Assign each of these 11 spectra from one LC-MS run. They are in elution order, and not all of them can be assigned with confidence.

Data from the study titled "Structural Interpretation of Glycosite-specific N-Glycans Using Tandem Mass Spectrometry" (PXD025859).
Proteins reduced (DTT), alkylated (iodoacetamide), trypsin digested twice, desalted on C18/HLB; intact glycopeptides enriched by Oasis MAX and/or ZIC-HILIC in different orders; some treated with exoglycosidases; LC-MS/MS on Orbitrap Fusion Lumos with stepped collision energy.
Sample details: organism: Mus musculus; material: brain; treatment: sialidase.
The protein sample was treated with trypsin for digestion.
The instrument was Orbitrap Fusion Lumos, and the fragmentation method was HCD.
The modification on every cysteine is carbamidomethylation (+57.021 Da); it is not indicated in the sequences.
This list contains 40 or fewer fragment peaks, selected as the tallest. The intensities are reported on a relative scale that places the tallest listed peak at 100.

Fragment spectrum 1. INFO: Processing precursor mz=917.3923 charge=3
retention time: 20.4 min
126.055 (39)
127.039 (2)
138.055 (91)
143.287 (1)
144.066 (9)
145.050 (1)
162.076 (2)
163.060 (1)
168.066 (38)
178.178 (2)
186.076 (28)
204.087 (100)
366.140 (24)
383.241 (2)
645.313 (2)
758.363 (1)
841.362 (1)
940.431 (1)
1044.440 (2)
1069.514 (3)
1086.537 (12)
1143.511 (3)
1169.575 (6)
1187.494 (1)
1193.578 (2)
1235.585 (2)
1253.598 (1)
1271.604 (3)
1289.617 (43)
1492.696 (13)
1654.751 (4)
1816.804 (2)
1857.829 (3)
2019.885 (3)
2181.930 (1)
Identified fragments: 383.241 = y3 +HVK, 758.363 = y7, 841.362 = b8, 940.431 = b9 +V, 138.055 = HexNAc fragment, 144.066 = HexNAc fragment, 168.066 = HexNAc-2H2O, 186.076 = HexNAc-H2O, 204.087 = HexNAc, 366.140 = HexHexNAc, 645.313 = Y1(2+), 1086.537 = Y0, 1289.617 = Y1, 1492.696 = Y2, 1654.751 = Y3, 1816.804 = Y4
Candidate: TLN(HexNAc5Hex4)CSGAHVK
Confidence: good
Also possible: none found
Mods: an N-glycan of composition HexNAc5Hex4 on N3 | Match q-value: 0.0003

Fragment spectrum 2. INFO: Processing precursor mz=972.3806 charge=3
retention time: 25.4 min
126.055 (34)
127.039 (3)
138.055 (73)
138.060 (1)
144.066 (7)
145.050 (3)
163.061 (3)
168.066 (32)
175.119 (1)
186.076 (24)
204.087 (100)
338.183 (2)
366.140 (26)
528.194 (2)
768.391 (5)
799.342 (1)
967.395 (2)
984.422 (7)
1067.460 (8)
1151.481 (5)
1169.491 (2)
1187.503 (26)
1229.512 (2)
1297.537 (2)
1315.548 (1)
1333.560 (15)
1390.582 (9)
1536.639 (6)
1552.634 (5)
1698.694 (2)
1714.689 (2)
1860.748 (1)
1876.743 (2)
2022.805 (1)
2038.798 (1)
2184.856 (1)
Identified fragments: 175.119 = y1 +R, 338.183 = y2 +Y, 799.342 = y6, 138.055 = HexNAc fragment, 144.066 = HexNAc fragment, 168.066 = HexNAc-2H2O, 186.076 = HexNAc-H2O, 204.087 = HexNAc, 366.140 = HexHexNAc, 528.194 = Hex2HexNAc, 984.422 = Y0, 1187.503 = Y1, 1333.560 = Y1+Fuc, 1390.582 = Y2, 1536.639 = Y2+Fuc, 1552.634 = Y3, 1714.689 = Y4, 1876.743 = Y5
Candidate: N(HexNAc4Hex6Fuc1)ASNMEYR
Confidence: good
Also possible: none found
Mods: an N-glycan of composition HexNAc4Hex6Fuc1 on N1 | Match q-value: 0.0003

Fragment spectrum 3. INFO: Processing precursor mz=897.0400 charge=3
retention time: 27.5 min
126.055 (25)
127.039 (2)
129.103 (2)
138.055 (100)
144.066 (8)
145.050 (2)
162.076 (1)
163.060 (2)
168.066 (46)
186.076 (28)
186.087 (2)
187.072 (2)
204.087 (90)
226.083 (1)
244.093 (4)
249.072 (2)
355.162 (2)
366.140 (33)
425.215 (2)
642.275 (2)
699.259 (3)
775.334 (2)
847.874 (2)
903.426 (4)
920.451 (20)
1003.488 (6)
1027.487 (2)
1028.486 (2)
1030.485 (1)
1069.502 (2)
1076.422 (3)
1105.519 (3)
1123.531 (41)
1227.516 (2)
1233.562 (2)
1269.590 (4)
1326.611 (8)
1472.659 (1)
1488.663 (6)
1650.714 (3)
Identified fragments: none made
Candidate: unidentified

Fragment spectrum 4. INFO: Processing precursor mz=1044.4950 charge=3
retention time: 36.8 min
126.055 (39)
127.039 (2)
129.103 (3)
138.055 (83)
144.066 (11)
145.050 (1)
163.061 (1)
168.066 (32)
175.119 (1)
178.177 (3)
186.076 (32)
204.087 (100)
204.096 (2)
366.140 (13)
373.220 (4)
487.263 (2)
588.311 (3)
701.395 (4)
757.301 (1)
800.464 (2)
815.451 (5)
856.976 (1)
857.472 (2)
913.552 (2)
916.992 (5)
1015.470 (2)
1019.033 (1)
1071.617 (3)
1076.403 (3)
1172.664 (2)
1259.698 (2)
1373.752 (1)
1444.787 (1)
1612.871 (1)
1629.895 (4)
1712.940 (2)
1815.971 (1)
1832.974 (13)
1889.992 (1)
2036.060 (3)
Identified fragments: 175.119 = y1 +R, 373.220 = y3 +PT, 487.263 = y4 +N, 588.311 = y5 +T, 701.395 = y6 +I, 800.464 = y7 +V, 913.552 = y8 +L, 1071.617 = y10 +GT, 1172.664 = y11 +T, 1259.698 = y12 +S, 1373.752 = y13 +N, 1444.787 = y14 +A, 138.055 = HexNAc fragment, 144.066 = HexNAc fragment, 168.066 = HexNAc-2H2O, 186.076 = HexNAc-H2O, 204.087 = HexNAc, 366.140 = HexHexNAc, 815.451 = Y0(2+), 916.992 = Y1(2+), 1629.895 = Y0, 1832.974 = Y1, 2036.060 = Y2
Candidate: GKANSTGTLVITNPTR with an N-glycan of about 1502 Da, composition not settled
Confidence: good
Also possible: none found

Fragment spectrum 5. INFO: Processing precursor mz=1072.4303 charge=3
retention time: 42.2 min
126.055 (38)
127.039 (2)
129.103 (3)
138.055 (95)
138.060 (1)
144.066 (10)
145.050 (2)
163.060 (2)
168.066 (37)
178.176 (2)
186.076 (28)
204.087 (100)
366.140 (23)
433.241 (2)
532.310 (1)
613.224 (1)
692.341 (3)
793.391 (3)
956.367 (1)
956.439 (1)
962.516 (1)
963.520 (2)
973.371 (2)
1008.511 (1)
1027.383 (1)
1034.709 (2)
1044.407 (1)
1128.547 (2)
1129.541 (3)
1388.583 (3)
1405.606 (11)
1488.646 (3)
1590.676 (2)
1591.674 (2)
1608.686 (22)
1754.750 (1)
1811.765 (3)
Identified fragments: 433.241 = y4, 532.310 = y5 +V, 692.341 = y6 +C, 793.391 = y7 +T, 956.439 = y8 +Y, 613.224 = b5, 973.371 = b8 +TCV, 1044.407 = b9 +A, 129.103 = y1-18, 1027.383 = b9-17, 138.055 = HexNAc fragment, 144.066 = HexNAc fragment, 168.066 = HexNAc-2H2O, 186.076 = HexNAc-H2O, 204.087 = HexNAc, 366.140 = HexHexNAc, 1405.606 = Y0, 1608.686 = Y1, 1754.750 = Y1+Fuc, 1811.765 = Y2
Candidate: DYGN(HexNAc5Hex4Fuc1)YTCVATNK
Confidence: good
Also possible: none found
Mods: an N-glycan of composition HexNAc5Hex4Fuc1 on N4 | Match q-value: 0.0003

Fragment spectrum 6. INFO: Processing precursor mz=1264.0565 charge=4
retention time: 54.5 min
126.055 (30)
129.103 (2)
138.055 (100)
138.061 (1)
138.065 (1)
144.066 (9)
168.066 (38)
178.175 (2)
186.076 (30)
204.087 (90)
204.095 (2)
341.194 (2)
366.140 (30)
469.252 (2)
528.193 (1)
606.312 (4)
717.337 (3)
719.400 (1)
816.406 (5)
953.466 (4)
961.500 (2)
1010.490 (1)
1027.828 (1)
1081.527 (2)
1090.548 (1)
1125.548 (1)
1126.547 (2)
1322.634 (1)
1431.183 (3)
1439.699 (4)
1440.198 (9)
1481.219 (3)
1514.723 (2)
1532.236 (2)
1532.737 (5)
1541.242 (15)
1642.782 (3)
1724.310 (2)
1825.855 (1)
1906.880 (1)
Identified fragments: 341.194 = y3 +HGK, 469.252 = y4 +Q, 606.312 = y5 +H, 719.400 = y6 +I, 961.500 = y8 +NQ, 1090.548 = y9 +E, 1322.634 = y11 +TM, 717.337 = b6, 816.406 = b7 +V, 953.466 = b8 +H, 1010.490 = b9 +G, 1081.527 = b10 +A, 129.103 = y1-18, 138.055 = HexNAc fragment, 144.066 = HexNAc fragment, 168.066 = HexNAc-2H2O, 186.076 = HexNAc-H2O, 204.087 = HexNAc, 366.140 = HexHexNAc, 528.193 = Hex2HexNAc, 1027.828 = Y1(3+), 1439.699 = Y0(2+), 1541.242 = Y1(2+), 1642.782 = Y2(2+), 1440.198 = Y0(2+)+i
Candidate: VFFGEHVHGATINFTMENQIHQHGK with an N-glycan of about 2175 Da, composition not settled
Confidence: good
Also possible: none found

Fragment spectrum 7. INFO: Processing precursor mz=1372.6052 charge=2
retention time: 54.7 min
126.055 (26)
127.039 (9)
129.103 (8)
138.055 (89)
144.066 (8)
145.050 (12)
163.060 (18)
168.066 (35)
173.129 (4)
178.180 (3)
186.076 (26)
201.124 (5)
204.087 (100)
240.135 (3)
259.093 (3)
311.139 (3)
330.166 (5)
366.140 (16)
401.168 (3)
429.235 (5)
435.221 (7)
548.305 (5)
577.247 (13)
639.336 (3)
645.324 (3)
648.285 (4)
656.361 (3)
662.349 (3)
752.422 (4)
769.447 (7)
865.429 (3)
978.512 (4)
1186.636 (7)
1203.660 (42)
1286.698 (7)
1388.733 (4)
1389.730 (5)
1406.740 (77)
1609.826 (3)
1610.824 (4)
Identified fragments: 435.221 = y4, 548.305 = y5 +L, 662.349 = y6 +N, 201.124 = b2 +SL, 330.166 = b3 +E, 429.235 = b4 +V, 656.361 = b6 +LN, 769.447 = b7 +L, 129.103 = y1-18, 645.324 = y6-17, 639.336 = b6-17, 752.422 = b7-17, 173.129 = a2, 138.055 = HexNAc fragment, 144.066 = HexNAc fragment, 168.066 = HexNAc-2H2O, 186.076 = HexNAc-H2O, 204.087 = HexNAc, 366.140 = HexHexNAc, 1203.660 = Y0, 1406.740 = Y1, 1609.826 = Y2, 1610.824 = Y2+i
Candidate: SLEVLN(HexNAc2Hex7)LSSNK
Confidence: good
Also possible: none found
Mods: an N-glycan of composition HexNAc2Hex7 on N6 | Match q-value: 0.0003

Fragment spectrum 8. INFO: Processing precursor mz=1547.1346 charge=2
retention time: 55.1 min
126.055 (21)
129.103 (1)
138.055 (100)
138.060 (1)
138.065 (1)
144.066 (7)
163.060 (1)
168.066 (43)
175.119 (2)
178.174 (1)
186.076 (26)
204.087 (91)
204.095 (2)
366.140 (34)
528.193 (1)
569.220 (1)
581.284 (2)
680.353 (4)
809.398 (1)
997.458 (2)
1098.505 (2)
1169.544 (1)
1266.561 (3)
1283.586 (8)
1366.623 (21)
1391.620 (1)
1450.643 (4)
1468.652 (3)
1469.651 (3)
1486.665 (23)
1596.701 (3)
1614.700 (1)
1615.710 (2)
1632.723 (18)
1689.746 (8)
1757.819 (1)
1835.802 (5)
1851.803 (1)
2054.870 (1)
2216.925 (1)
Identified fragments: 175.119 = y1 +R, 581.284 = y4 +GWY, 680.353 = y5 +V, 809.398 = y6 +E, 997.458 = y8 +GM, 1098.505 = y9 +T, 1169.544 = y10 +A, 138.055 = HexNAc fragment, 144.066 = HexNAc fragment, 168.066 = HexNAc-2H2O, 186.076 = HexNAc-H2O, 204.087 = HexNAc, 366.140 = HexHexNAc, 528.193 = Hex2HexNAc, 1283.586 = Y0, 1486.665 = Y1, 1632.723 = Y1+Fuc, 1689.746 = Y2, 1835.802 = Y2+Fuc, 1851.803 = Y3
Candidate: N(HexNAc5Hex4Fuc1)ATGMEVGWYR
Confidence: good
Also possible: none found
Mods: an N-glycan of composition HexNAc5Hex4Fuc1 on N1 | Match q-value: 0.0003

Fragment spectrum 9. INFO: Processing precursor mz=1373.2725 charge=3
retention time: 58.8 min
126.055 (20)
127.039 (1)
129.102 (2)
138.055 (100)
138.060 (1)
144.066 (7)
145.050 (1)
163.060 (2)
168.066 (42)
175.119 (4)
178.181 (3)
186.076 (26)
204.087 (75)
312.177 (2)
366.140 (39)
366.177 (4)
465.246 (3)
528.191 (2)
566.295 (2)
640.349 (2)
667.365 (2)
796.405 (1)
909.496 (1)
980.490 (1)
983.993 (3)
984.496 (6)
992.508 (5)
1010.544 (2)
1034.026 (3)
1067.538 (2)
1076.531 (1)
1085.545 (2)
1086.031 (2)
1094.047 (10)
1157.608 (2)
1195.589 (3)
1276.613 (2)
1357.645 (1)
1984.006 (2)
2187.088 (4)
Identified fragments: 175.119 = y1 +R, 312.177 = y2 +H, 667.365 = y5 +NQI, 796.405 = y6 +E, 909.496 = y7 +L, 1010.544 = y8 +T, 1157.608 = y9 +F, 366.177 = b3 +VEH, 465.246 = b4 +V, 566.295 = b5 +T, 138.055 = HexNAc fragment, 144.066 = HexNAc fragment, 168.066 = HexNAc-2H2O, 186.076 = HexNAc-H2O, 204.087 = HexNAc, 366.140 = HexHexNAc, 528.191 = Hex2HexNAc, 1094.047 = Y1(2+), 1195.589 = Y2(2+), 1276.613 = Y3(2+), 1357.645 = Y4(2+), 1984.006 = Y0, 2187.088 = Y1
Candidate: VEHVTFN(HexNAc5Hex6Fuc1)FTLENQIHR
Confidence: good
Also possible: none found
Mods: an N-glycan of composition HexNAc5Hex6Fuc1 on N7 | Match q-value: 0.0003

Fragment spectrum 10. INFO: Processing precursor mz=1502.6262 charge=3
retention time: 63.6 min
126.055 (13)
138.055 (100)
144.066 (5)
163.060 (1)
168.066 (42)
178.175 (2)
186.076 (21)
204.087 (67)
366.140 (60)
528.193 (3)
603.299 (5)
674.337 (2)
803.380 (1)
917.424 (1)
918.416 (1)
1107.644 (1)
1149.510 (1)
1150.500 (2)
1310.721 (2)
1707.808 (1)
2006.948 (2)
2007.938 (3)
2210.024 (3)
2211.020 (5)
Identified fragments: 603.299 = y5, 674.337 = y6 +A, 803.380 = y7 +E, 917.424 = y8 +N, 1149.510 = y10 +TM, 138.055 = HexNAc fragment, 144.066 = HexNAc fragment, 168.066 = HexNAc-2H2O, 186.076 = HexNAc-H2O, 204.087 = HexNAc, 366.140 = HexHexNAc, 528.193 = Hex2HexNAc, 2006.948 = Y0, 2210.024 = Y1, 2007.938 = Y0+i, 2211.020 = Y1+i
Candidate: AVISMLNETMNEAPEETK with an N-glycan of about 2499 Da, composition not settled
Confidence: good
Also possible: none found

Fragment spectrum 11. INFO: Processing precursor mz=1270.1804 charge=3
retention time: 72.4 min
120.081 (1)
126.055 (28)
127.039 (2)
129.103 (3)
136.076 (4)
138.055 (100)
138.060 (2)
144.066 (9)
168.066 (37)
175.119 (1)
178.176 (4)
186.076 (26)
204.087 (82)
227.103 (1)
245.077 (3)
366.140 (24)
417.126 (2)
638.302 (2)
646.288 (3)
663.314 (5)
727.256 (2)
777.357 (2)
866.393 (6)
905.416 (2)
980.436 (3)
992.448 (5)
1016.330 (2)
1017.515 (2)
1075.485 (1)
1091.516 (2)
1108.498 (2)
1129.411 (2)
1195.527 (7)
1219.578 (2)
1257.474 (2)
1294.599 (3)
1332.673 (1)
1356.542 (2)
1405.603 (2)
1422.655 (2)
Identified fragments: none made
Candidate: not identified